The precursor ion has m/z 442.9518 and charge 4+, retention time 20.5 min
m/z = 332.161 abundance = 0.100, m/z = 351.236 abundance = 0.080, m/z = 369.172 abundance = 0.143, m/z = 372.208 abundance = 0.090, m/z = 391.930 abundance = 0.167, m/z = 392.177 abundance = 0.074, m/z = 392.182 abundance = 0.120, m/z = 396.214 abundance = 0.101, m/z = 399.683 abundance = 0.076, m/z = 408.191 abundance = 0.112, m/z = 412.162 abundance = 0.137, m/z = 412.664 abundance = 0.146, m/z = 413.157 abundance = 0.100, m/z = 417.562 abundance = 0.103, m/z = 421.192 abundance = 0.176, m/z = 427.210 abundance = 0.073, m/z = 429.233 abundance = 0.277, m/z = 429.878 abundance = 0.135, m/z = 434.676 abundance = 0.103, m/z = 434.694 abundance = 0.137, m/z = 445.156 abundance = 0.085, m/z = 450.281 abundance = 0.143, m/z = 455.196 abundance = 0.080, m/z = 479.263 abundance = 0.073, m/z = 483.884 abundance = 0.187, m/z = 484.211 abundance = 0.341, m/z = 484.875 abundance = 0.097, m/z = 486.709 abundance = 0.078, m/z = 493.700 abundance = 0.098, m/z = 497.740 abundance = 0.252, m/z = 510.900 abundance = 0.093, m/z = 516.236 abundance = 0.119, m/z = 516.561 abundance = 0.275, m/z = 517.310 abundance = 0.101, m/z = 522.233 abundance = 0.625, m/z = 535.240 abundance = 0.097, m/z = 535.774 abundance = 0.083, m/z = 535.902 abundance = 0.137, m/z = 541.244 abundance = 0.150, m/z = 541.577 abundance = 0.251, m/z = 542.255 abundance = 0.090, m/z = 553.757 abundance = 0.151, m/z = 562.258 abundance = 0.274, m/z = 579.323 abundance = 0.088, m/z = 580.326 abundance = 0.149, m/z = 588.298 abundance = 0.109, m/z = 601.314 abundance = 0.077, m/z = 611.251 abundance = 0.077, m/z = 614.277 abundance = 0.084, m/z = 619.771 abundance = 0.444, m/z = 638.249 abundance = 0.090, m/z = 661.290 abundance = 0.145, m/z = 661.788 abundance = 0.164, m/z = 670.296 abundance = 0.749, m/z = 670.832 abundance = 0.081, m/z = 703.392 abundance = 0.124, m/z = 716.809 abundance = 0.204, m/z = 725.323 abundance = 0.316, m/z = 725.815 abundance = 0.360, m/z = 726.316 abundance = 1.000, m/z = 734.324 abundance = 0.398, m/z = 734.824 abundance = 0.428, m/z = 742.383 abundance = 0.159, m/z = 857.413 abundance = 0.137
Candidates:
- FGPQTDEHDYEFKR 99%
Mods: none; Calculated monoisotopic mass: 1767.7853 Da; Mass error: -4.0 ppm; Intensity explained: 47%; Cleavages seen: 11 of 13; Observed mass: 1767.778 Da; Order not shown by the fragments: F12-R14
Peaks accounted for: 670.296 is y10²⁺; 522.233 is y12³⁺; 619.771 is y9²⁺; 734.824 is y11²⁺ M+1; 734.324 is y11²⁺; 725.815 is y11-NH3²⁺; 725.323 is y11-H2O²⁺; 562.258 is y8²⁺; 497.740 is y7²⁺; 541.577 is y13³⁺ M+1; 391.930 is y12⁴⁺; 661.788 is y10-NH3²⁺; 742.383 is y5; 541.244 is y13³⁺; 661.290 is y10-H2O²⁺; 450.281 is y3; 857.413 is y6; 392.182 is y12⁴⁺ M+1; 332.161 is y7³⁺; 579.323 is y4; 611.251 is y9-NH3²⁺

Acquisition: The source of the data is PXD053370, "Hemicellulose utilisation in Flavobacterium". Taxon: Flavobacterium sp. F52. Conditions of this sample: material: whole cells; medium: minimal A medium with glucose. Cleaved with trypsin. Mass spectrometer used: Orbitrap Fusion.